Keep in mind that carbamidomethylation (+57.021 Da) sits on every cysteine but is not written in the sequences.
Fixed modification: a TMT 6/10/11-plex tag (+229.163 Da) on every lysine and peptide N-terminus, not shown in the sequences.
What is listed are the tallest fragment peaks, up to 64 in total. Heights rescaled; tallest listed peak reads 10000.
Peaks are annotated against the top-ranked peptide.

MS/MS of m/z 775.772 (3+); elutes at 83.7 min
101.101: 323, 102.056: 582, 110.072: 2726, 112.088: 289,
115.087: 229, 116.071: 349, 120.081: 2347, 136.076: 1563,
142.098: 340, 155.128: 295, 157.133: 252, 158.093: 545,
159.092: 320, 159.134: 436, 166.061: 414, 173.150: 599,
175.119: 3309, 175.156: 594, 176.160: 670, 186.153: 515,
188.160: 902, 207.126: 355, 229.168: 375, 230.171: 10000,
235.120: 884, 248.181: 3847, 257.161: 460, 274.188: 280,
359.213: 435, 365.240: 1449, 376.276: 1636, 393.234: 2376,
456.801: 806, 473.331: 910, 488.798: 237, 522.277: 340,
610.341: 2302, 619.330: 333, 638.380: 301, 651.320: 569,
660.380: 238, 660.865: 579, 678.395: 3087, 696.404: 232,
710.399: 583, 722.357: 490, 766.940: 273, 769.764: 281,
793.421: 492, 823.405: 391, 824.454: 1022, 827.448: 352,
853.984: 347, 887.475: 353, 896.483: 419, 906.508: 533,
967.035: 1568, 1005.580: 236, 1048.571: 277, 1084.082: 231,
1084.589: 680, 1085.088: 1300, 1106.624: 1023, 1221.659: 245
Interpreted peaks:
  102.056 E immonium
  112.088 R-17 immonium
  120.081 F immonium
  136.076 Y immonium
  158.093 y1-17
  175.119 y1
  230.171 whole tag
  257.161 y2-17
  274.188 y2
  365.240 a1
  393.234 b1
  488.798 b4^2
  610.341 b6^2
  619.330 b3
  660.380 y6-18
  660.865 b7^2
  678.395 y6
  710.399 b8^2
  766.940 b9^2
  769.764 parent-18^3
  793.421 y7
  824.454 b10^2
  827.448 internal PEKQD
  853.984 y13^2
  887.475 b12-18^2
  896.483 b12^2
  906.508 y8
  967.035 y15^2
  1005.580 y9
  1106.624 y10
  1221.659 y11
Assignment: YPEKQDTVIDGSFIVR
Confidence in the match: 50%
Alternatives: YPEKQDTVLDGSFIVR (50%)
Precursor neutral mass: 2324.294 Da

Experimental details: Taxonomy: Bos taurus. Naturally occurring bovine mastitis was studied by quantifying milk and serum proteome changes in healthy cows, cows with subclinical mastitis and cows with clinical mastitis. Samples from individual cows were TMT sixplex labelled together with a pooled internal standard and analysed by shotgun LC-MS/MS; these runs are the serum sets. Sample conditions: material: serum. Digestion of the proteins employed trypsin. Instrument of acquisition: Q Exactive.